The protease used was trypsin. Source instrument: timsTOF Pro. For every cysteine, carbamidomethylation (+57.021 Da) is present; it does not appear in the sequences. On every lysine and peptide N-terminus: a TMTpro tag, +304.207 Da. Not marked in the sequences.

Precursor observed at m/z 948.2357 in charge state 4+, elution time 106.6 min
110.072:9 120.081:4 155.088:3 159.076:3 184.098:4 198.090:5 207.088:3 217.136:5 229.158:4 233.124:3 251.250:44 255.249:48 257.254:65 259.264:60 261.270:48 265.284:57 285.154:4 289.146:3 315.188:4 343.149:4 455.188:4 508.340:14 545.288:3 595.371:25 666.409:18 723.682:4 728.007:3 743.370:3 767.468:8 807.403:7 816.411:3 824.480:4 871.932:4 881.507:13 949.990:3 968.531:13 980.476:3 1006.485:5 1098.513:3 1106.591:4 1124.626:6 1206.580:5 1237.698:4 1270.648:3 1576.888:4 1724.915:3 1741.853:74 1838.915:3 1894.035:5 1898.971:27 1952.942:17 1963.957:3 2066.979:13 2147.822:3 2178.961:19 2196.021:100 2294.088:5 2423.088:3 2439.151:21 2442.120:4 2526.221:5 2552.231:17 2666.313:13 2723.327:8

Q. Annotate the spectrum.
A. H immonium (110.072) | F immonium (120.081) | int(GT) (159.076) | int(PNGGE) (455.188) | y2 (508.340) | y3 (595.371) | y4 (666.409) | b11++ (743.370) | y5 (767.468) | b12++ (807.403) | y6 (824.480) | y7 (881.507) | y8 (968.531) | b18++ (1098.513) | y10 (1124.626) | y11 (1237.698) | y14-H2O (1576.888) | b13 (1741.853) | b14 (1838.915) | b15 (1952.942) | b17 (2066.979) | b18-NH3 (2178.961) | b18 (2196.021) | b20-NH3 (2423.088) | b22 (2666.313) | b23 (2723.327)

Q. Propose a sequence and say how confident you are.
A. AGDSEQTLQNHQQPNGGEPFLIGVSGGTASGK
Assignment confidence: almost certain

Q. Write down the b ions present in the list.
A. b11, b12, b13, b14, b15, b17, b18, b22 and b23.

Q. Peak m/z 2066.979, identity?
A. m/z 2066.979, ion b17, the first 17 residues (AGDSEQTLQNHQQPNGG), charge 1+.

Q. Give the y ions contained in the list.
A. y2, y3, y4, y5, y6, y7, y8, y10 and y11.